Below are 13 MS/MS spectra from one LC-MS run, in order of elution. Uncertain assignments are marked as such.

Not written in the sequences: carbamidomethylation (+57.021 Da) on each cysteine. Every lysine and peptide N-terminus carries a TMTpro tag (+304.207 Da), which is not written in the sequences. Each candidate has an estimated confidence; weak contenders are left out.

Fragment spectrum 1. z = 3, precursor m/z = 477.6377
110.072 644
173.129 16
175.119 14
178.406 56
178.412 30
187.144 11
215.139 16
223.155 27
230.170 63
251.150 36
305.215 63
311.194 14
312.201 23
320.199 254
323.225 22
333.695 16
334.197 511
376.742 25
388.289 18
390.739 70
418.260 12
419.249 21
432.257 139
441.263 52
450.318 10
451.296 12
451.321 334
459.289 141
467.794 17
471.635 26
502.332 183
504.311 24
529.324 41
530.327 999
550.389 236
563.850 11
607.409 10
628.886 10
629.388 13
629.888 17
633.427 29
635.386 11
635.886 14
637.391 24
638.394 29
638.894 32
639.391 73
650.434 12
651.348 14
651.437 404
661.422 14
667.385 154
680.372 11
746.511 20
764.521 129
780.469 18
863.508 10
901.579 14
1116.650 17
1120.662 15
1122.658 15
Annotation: immonium H 110.072 | internal-LT-CO 187.144 | internal-LT 215.139 | internal-HL-CO 223.155 | internal-HL 251.150 | tag ion 305.215 | b4²⁺ 334.197 | b5²⁺ 390.739 | b6-H2O²⁺ 432.257 | b6²⁺ 441.263 | y5²⁺ 451.296 | y1 451.321 | b2 459.289 | precursor-H2O³⁺ 471.635 | a3 502.332 | b3 530.327 | y2 550.389 | y3-H2O 633.427 | a4 639.391 | y3 651.437 | b4 667.385 | y4-H2O 746.511 | y4 764.521 | b5 780.469 | b6-H2O 863.508 | y5 901.579
Leading candidate: PGAHLTVK
Assignment confidence: 0.99
PTMs: only the fixed ones
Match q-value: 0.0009
Observed mass: 1429.891 Da

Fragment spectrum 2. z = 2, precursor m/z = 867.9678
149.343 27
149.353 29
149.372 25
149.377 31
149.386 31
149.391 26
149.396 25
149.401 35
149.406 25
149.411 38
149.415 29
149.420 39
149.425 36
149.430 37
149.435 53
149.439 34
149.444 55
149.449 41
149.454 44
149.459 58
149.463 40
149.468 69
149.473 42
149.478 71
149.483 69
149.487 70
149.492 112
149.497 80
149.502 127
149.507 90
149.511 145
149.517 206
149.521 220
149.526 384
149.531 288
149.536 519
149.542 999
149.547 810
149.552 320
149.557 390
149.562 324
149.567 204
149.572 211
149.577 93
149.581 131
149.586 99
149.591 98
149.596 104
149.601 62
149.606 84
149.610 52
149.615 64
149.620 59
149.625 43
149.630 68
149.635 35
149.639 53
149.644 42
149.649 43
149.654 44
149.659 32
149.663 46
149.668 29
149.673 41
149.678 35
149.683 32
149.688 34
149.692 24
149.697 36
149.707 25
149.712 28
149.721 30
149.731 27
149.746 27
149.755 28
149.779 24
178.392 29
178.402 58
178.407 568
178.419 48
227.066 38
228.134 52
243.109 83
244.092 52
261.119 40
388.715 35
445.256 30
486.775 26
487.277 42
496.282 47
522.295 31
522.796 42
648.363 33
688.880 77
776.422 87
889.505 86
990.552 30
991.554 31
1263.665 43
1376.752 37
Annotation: y2-H2O 243.109 | y2-NH3 244.092 | y2 261.119 | b4 648.363 | b5 776.422 | b6 889.505 | b7 990.552 | b7 isotope 991.554
Leading candidate: GQASQITASNLVQN
Assignment confidence: 0.40
Observed mass: 1733.921 Da

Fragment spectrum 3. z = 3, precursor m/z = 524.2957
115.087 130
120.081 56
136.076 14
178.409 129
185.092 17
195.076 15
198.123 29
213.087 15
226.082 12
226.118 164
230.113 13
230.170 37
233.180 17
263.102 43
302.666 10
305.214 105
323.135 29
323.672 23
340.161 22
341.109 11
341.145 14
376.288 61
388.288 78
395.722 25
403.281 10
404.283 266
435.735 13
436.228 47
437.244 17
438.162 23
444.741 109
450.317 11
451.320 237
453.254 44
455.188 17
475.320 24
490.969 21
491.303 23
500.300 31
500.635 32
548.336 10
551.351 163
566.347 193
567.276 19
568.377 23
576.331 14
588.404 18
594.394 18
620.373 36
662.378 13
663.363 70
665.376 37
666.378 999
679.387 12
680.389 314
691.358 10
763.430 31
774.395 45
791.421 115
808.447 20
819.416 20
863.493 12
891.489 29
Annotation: immonium F 120.081 | internal-DP-CO 185.092 | internal-PQ-CO 198.123 | internal-DP 213.087 | internal-PQ 226.118 | internal-FD 263.102 | tag ion 305.214 | internal-PQN 340.161 | internal-DPQ 341.145 | a1 376.288 | y4-H2O²⁺ 395.722 | b1 404.283 | y5-NH3²⁺ 444.741 | y1 451.320 | y5²⁺ 453.254 | internal-DPQN 455.188 | y2-H2O 548.336 | b2 551.351 | y2 566.347 | y3-H2O 662.378 | y3-NH3 663.363 | b3 666.378 | y3 680.389 | b4 763.430 | y4-NH3 791.421 | y4 808.447 | a5 863.493 | b5 891.489
Leading candidate: VFDPQNDK
Assignment confidence: 0.99
PTMs: only the fixed ones
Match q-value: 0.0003
Source protein: Actin-related protein 2/3 complex subunit 3 (ARPC3, O15145)
Position in protein: 148-155
Observed mass: 1569.865 Da

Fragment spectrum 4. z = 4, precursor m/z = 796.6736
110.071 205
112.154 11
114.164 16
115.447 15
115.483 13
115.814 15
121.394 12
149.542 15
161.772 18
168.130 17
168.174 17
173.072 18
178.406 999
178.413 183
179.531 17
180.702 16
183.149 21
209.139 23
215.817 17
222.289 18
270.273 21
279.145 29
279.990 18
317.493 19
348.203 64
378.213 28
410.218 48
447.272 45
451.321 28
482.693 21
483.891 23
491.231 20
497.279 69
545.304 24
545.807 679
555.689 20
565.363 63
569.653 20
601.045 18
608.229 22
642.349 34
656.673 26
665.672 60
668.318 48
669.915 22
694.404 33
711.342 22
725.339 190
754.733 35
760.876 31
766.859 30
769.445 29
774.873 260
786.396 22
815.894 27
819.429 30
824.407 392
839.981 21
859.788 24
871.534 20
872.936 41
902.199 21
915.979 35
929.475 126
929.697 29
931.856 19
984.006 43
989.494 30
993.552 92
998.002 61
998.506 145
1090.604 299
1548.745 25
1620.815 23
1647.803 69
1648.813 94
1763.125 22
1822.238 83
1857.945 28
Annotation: immonium H 110.071 | internal-PIH 348.203 | b4²⁺ 410.218 | internal-VPIH 447.272 | y1 451.321 | y6²⁺ 497.279 | y7²⁺ 545.807 | y2 565.363 | b15³⁺ 665.672 | b9²⁺ 668.318 | y3 694.404 | b10²⁺ 725.339 | b11²⁺ 774.873 | b12-NH3²⁺ 815.894 | b4 819.429 | b12²⁺ 824.407 | b13²⁺ 872.936 | b14²⁺ 929.475 | b15-NH3²⁺ 989.494 | y6 993.552 | b15²⁺ 998.002 | y7 1090.604 | b11 1548.745 | b12 1647.803 | b12 isotope 1648.813 | b14 1857.945
Leading candidate: RENDMSPSNNVVPIHVPPTTENK
Assignment confidence: 0.99
PTMs: only the fixed ones
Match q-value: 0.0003
Source protein: Ras-related protein Rab-11A (RAB11A, P62491)
Position in protein: 185-207
Observed mass: 3182.665 Da

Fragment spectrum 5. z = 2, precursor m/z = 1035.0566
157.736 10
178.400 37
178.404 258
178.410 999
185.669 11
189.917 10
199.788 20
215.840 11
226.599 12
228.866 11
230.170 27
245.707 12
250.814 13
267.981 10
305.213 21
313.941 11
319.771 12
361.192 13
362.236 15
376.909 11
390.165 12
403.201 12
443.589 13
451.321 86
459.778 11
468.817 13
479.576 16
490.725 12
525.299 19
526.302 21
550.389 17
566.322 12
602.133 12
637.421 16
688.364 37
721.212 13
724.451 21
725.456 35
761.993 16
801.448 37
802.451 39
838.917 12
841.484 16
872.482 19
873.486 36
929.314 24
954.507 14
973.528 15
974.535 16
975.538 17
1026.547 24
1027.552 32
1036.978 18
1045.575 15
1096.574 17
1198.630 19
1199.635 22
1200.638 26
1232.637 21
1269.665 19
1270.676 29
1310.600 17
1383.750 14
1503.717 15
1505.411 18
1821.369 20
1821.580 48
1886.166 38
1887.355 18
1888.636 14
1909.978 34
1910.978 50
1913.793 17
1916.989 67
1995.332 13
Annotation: tag ion 305.213 | b1 362.236 | y1 451.321 | b2 525.299 | y2 550.389 | y3 637.421 | b3 688.364 | y4 724.451 | b4 801.448 | b5 872.482 | y6 954.507 | b6 973.528 | b6 isotope 974.535 | b6 2nd isotope 975.538 | precursor-NH3²⁺ 1026.547 | y8 1096.574
Leading candidate: GYYLATAADDSSVK
Assignment confidence: 0.90
PTMs: only the fixed ones
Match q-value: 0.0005
Source protein: Pre-mRNA-processing factor 19 (PRPF19, Q9UMS4)
Position in protein: 404-417
Observed mass: 2068.099 Da

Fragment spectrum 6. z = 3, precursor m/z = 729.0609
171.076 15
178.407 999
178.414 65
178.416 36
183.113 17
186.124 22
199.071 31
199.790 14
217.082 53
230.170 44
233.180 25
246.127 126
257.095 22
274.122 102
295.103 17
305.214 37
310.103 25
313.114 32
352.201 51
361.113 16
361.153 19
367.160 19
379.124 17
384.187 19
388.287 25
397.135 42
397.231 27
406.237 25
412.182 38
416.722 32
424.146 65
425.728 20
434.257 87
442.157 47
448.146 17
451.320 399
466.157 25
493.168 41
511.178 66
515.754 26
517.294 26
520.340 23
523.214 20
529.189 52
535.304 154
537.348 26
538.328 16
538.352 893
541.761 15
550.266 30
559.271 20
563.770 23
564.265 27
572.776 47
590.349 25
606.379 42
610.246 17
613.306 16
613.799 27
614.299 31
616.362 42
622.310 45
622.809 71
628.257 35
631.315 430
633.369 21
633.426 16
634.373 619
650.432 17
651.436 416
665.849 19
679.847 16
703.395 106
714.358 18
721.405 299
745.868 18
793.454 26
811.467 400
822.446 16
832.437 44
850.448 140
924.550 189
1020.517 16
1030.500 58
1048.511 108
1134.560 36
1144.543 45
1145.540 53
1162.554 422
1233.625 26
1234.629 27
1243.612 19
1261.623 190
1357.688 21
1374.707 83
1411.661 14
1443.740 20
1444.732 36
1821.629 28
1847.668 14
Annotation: none
Leading candidate: no peptide assigned
Observed mass: 2184.161 Da

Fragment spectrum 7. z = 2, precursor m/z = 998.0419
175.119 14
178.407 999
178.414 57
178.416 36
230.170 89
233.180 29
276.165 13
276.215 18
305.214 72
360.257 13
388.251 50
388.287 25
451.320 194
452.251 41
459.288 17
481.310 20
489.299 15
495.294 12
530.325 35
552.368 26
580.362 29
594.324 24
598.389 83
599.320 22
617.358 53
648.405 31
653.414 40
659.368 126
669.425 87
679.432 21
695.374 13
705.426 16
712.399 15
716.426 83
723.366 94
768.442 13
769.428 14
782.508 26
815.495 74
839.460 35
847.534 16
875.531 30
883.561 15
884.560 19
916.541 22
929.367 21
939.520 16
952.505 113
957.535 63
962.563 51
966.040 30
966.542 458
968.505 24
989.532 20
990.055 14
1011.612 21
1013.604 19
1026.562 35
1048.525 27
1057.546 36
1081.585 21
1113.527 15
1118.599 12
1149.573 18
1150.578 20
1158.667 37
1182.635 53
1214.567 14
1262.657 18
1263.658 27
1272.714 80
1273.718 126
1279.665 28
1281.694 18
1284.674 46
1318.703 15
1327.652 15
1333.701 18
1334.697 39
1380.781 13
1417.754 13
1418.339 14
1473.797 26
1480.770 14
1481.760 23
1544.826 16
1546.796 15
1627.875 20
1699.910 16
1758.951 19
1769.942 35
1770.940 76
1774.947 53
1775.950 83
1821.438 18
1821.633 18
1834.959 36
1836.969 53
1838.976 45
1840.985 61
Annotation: tag ion 305.214 | y1 451.320 | b1 452.251 | b2-CH4SO 459.288 | a2 495.294 | b3-CH4SO 530.325 | b3 594.324 | y2 598.389 | b4-CH4SO 659.368 | y3 669.425 | a4 695.374 | b4 723.366 | y4 782.508 | y5 883.561 | precursor-CH4SO²⁺ 966.040 | precursor-NH3²⁺ 989.532 | b7-CH4SO 1048.525 | b8-CH4SO 1149.573 | b8-CH4SO isotope 1150.578 | b9-CH4SO 1262.657 | b9-CH4SO isotope 1263.658 | y8 1272.714 | b10-CH4SO 1333.701 | b11-CH4SO 1480.770
Leading candidate: M[Oxidation]AAEPYETIAFK
Assignment confidence: 0.90
PTMs: oxidation on M1
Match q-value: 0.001
Source protein: Splicing factor 3A subunit 2 (SF3A2, Q15428)
Position in protein: 171-182
Observed mass: 1994.069 Da

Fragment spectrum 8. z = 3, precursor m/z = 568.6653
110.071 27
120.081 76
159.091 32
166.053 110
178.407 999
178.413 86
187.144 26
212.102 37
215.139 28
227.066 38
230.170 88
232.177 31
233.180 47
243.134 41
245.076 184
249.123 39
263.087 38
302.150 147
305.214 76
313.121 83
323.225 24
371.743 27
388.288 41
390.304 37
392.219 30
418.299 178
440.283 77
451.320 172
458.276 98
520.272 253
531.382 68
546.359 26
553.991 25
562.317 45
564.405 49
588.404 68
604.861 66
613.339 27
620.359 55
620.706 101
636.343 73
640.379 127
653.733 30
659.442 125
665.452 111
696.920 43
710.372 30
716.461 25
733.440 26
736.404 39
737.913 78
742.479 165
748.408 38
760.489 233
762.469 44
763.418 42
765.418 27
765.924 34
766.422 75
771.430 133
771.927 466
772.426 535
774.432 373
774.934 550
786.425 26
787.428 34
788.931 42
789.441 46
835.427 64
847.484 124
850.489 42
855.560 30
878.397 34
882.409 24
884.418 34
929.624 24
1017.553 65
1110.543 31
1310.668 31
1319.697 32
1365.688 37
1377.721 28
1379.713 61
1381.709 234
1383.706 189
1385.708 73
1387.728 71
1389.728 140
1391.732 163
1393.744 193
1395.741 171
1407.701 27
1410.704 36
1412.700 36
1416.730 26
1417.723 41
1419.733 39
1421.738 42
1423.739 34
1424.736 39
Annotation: tag ion 305.214 | a1 390.304 | b1 418.299 | y1 451.320 | y5²⁺ 458.276 | b2 546.359 | y2 564.405 | y3 665.452 | b4-H2O 771.430 | b4 789.441
Leading candidate: LQNELDTLK + a sodium ion in place of a proton (+21.982 Da) (site open)
Assignment confidence: 0.40
Observed mass: 1702.974 Da

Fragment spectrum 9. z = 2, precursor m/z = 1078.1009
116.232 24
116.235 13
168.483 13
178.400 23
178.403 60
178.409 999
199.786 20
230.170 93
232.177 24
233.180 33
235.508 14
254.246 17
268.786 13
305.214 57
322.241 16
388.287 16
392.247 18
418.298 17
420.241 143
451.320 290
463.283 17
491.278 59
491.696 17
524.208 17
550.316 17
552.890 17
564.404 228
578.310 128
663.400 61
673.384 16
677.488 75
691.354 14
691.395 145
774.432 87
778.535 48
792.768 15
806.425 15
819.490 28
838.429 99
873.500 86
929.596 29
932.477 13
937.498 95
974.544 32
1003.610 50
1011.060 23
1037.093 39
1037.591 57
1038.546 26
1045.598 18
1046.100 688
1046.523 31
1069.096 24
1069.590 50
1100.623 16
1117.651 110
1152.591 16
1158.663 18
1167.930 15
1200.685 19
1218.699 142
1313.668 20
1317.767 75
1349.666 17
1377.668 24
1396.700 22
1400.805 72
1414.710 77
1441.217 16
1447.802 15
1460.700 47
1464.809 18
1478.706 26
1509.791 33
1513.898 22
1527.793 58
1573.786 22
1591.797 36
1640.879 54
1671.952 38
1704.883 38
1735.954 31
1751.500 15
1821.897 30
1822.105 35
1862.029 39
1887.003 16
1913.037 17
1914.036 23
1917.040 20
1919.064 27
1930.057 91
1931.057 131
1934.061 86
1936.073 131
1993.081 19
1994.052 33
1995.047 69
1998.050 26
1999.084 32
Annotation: tag ion 305.214 | a1 392.247 | b1 420.241 | y1 451.320 | a2 463.283 | b2 491.278 | a3 550.316 | y2 564.404 | b3 578.310 | a4 663.400 | b4-H2O 673.384 | y3 677.488 | b4 691.395 | b5-CH4SO 774.432 | y4 778.535 | b5 838.429 | b6-CH4SO 873.500 | b6 937.498 | b7-CH4SO 974.544 | y7 1003.610 | b7 1038.546 | precursor-CH4SO²⁺ 1046.100 | precursor-H2O²⁺ 1069.096 | precursor-NH3²⁺ 1069.590 | y8-NH3 1100.623 | y8 1117.651 | b8 1152.591 | y9-H2O 1200.685 | y9 1218.699 | b11-CH4SO 1313.668 | y10 1317.767 | a11 1349.666 | b11 1377.668 | y11-CH4SO 1400.805 | b12-CH4SO 1414.710 | b12-H2O 1460.700 | y11 1464.809 | b12 1478.706 | y12-CH4SO 1513.898 | b13-CH4SO 1527.793 | b13-H2O 1573.786 | b13 1591.797 | b14-CH4SO 1640.879 | y14-CH4SO 1671.952 | b14 1704.883 | y14 1735.954
Leading candidate: DASLM[Oxidation]VTND[Dehydrated]GATILK
Assignment confidence: 0.85
PTMs: oxidation on M5 and dehydration on D9
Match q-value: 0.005
Source protein: T-complex protein 1 subunit beta (CCT2, P78371)
Position in protein: 58-72
Observed mass: 2154.187 Da

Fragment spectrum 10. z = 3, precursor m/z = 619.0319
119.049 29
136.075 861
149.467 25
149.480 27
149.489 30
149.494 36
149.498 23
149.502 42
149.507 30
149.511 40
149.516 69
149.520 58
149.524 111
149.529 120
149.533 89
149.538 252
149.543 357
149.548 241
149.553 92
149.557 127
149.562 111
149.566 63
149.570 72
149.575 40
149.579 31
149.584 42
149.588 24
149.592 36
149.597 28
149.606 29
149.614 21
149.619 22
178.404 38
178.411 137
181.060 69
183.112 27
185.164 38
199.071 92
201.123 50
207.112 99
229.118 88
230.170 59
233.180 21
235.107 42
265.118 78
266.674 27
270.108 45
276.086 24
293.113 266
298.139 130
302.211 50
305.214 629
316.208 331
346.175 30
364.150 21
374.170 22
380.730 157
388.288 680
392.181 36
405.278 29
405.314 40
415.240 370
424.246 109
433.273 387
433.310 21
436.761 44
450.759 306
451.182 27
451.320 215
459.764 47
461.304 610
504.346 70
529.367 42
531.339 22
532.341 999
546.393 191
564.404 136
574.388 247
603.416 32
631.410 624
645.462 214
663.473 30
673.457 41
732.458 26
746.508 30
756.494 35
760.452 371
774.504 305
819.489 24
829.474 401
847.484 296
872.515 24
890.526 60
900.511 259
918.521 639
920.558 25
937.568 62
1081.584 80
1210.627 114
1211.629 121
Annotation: none
Leading candidate: no confident match
Observed mass: 1854.074 Da

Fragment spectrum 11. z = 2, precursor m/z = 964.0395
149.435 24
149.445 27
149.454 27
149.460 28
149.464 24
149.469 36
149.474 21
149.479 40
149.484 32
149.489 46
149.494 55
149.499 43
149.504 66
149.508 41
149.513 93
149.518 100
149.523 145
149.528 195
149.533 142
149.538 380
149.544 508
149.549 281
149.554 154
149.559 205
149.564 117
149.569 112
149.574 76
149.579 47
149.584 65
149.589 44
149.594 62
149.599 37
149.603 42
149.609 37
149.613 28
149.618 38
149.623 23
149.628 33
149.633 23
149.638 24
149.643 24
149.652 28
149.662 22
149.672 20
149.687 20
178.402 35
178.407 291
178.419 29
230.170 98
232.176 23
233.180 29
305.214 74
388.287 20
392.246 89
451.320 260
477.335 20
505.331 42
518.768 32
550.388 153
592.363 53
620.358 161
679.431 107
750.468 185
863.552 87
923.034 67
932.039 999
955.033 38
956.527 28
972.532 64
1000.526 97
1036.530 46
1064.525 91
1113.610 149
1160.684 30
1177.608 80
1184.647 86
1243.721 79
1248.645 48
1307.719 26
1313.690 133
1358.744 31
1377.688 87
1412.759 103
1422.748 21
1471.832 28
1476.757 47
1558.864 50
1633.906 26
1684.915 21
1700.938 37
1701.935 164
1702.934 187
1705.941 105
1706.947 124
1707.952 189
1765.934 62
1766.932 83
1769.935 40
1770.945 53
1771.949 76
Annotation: tag ion 305.214 | b1 392.246 | y1 451.320 | a2 477.335 | b2 505.331 | y2 550.388 | a3 592.363 | b3 620.358 | y3 679.431 | y4 750.468 | y5 863.552 | precursor-CH4SO²⁺ 932.039 | precursor-H2O²⁺ 955.033 | b7-CH4SO 1000.526 | a7 1036.530 | b7 1064.525 | b8-CH4SO 1113.610 | y8 1160.684 | b8 1177.608 | b9-CH4SO 1184.647 | y9-CH4SO 1243.721 | b9 1248.645 | y9 1307.719 | b10-CH4SO 1313.690 | y10-CH4SO 1358.744 | b10 1377.688 | b11-CH4SO 1412.759 | y10 1422.748 | y11-CH4SO 1471.832 | b11 1476.757
Leading candidate: SLDM[Oxidation]D[Dehydrated]SIIAEVK
Assignment confidence: 0.55
Not ruled out: SLDM[Oxidation]DS[Dehydrated]IIAEVK (0.35)
Positional isomers that this scan does not fully resolve.
Source protein: Keratin, type II cytoskeletal 8 (KRT8, P05787)
Position in protein: 253-264
Observed mass: 1926.064 Da

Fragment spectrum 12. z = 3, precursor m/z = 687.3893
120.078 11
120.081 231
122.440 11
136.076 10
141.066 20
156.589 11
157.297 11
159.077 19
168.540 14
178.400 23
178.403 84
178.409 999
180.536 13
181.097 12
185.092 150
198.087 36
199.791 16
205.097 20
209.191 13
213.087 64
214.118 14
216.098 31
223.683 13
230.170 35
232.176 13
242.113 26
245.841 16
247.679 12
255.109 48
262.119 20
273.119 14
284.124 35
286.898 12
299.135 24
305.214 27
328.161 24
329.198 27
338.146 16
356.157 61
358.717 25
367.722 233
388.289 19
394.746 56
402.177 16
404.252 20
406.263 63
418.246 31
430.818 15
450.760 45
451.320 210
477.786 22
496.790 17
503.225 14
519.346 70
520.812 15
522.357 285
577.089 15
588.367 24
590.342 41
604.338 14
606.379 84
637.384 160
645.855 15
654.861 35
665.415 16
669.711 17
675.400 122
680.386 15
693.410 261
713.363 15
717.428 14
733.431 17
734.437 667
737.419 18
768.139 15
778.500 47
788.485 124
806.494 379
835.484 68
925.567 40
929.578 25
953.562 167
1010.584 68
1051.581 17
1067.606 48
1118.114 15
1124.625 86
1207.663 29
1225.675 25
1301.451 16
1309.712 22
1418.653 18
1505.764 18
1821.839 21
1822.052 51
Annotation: immonium F 120.081 | internal-GT-H2O 141.066 | internal-GT 159.077 | internal-PD-CO 185.092 | internal-GGT-H2O 198.087 | internal-FG 205.097 | internal-PD 213.087 | internal-GGT 216.098 | internal-FGG 262.119 | internal-GGGT 273.119 | internal-PDA 284.124 | tag ion 305.214 | y4-H2O²⁺ 358.717 | y4²⁺ 367.722 | b1 406.263 | y5²⁺ 418.246 | y1 451.320 | b2 519.346 | y2 522.357 | b3-H2O 588.367 | b3 606.379 | y3 637.384 | a4 665.415 | b4-H2O 675.400 | b4 693.410 | y4 734.437 | a5 778.500 | b5-H2O 788.485 | b5 806.494 | y5 835.484 | a6 925.567 | b6 953.562 | b7 1010.584 | b8 1067.606 | b9 1124.625 | b10-H2O 1207.663 | b10 1225.675
Leading candidate: TISSLFGGGTTPDAK
Assignment confidence: 0.99
PTMs: only the fixed ones
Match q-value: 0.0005
Source protein: Hypoxia up-regulated protein 1 (HYOU1, Q9Y4L1)
Position in protein: 580-594
Observed mass: 2059.146 Da

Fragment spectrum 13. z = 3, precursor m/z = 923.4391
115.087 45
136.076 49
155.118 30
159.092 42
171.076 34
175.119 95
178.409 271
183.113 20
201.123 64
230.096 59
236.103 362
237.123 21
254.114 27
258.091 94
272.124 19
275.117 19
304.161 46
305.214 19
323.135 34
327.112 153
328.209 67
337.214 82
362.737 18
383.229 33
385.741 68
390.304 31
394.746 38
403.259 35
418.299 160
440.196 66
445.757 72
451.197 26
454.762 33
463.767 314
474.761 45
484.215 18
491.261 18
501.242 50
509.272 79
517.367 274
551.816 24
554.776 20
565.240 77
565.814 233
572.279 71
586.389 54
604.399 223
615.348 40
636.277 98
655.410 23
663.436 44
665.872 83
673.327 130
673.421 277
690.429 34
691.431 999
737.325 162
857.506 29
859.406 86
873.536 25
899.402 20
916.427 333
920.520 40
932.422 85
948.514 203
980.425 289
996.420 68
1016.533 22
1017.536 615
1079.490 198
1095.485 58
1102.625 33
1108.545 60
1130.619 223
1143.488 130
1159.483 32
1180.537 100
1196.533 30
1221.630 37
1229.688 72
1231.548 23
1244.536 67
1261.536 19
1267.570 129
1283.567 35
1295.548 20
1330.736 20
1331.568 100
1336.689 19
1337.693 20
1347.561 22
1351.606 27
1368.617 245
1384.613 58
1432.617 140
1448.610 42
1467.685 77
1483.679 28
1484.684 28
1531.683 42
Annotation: none
Leading candidate: unassigned
Observed mass: 2767.295 Da

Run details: The sample was taken from Homo sapiens. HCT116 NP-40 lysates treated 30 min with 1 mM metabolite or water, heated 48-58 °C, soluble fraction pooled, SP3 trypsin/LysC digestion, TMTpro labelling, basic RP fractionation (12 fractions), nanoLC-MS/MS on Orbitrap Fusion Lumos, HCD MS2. The proteins were cleaved with trypsin. Acquired on Orbitrap Fusion Lumos with HCD.